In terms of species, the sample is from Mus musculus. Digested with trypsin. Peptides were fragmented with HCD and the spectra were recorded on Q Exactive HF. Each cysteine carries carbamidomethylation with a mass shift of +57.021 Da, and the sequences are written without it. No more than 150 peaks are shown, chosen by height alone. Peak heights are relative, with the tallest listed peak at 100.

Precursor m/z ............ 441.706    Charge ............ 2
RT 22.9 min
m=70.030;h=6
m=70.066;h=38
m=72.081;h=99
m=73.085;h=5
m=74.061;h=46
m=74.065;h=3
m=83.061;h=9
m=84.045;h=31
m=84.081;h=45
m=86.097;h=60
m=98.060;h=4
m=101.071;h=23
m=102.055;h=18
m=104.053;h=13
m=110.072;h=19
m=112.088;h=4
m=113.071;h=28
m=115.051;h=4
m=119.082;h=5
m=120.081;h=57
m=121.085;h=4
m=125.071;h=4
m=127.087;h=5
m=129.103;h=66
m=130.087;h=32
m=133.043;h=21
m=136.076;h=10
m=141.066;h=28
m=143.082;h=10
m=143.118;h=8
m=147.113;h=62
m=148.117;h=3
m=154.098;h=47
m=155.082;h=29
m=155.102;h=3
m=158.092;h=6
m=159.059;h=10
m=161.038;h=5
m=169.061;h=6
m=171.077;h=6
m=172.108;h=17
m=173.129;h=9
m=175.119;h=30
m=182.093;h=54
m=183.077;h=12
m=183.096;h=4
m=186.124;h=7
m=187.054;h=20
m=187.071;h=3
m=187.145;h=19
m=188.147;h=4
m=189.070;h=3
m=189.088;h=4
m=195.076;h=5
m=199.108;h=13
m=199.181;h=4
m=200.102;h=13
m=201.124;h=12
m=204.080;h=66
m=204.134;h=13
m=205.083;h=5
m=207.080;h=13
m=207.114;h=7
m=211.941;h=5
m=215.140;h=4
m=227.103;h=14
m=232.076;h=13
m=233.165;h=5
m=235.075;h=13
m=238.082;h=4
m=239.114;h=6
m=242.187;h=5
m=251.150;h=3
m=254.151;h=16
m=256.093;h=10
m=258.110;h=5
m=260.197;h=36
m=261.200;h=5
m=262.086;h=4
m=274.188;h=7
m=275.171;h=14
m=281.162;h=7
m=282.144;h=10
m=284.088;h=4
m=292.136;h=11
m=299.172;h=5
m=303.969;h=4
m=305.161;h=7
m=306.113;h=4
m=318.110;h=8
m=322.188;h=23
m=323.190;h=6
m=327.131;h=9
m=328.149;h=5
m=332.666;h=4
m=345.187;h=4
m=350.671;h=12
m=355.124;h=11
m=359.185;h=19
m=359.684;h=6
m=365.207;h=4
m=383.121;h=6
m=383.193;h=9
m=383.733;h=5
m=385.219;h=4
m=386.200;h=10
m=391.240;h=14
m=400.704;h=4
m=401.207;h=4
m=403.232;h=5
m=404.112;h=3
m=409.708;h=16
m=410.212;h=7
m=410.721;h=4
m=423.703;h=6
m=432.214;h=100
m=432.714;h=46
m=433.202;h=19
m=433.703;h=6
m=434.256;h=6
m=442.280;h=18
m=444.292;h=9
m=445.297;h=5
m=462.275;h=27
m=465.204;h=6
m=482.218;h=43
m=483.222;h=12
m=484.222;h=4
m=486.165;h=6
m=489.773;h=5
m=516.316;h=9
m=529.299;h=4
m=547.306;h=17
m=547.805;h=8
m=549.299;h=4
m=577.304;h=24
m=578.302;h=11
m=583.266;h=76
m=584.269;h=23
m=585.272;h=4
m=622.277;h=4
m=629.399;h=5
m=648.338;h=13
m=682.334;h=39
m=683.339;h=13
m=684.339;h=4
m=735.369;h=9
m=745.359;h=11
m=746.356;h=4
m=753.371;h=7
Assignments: 147.113 y1 +K; 260.197 y2 +L; 391.240 y3 +M; 462.275 y4 +A; 577.304 y5 +D; 648.338 y6 +A; 735.369 y7 +S; 235.075 b2 +M(ox)S; 306.113 b3 +A; 129.103 y1-H2O; 130.087 y1-NH3; 242.187 y2-H2O; 359.185 y7-H2O++; 171.077 b2-CH4SO; 207.080 a2; 409.708 precursor-CH4SO++; 84.081 immonium K-NH3; 86.097 immonium L/I; 104.053 immonium M; 148.117 y1 isotope; 261.200 y2 isotope; 359.684 y7-H2O++ isotope; 410.212 precursor-CH4SO++ isotope
Top candidate: M(ox)SADAMLK
How sure: 99%
Modifications: oxidation on M1
Chemical formula: C35H63N9O13S2
Backbone bonds with an ion: 7 of 7
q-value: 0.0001
Measured neutral mass: 881.397 Da
Another precursor seems to contribute: QAVTCFR (2+, m/z 441.22): 175.119 y1; 200.102 b2; 299.172 b3; 322.188 y2; 482.218 y3; 583.266 y4; 682.334 y5; 753.371 y6